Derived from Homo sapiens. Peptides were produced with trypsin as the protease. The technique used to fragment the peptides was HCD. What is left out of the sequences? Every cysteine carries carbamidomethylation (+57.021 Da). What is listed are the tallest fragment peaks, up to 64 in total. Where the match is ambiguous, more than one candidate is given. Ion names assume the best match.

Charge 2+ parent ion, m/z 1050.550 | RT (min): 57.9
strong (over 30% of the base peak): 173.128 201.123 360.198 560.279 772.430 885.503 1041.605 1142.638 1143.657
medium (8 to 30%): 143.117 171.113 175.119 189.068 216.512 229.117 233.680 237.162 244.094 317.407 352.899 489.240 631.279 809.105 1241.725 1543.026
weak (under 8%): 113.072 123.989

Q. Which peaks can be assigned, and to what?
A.
y1: 175.119
y3: 360.198
y4: 489.240
y5: 560.279
y7: 772.430
y8: 885.503
y10: 1041.605
y11: 1142.638
y12: 1241.725
b2: 229.117
a2: 201.123
internal IG-CO: 143.117
internal IG: 171.113
internal GM: 189.068

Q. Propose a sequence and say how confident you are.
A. EVIGMEAEVTGVLLVAEGQR [very strong]

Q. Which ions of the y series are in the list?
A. y1, y3, y4, y5, y7, y8, y10, y11 and y12.

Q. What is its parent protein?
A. RUN and FYVE domain-containing protein 4 (RUFY4, Q6ZNE9), residues 308 to 327.

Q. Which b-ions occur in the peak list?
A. b2.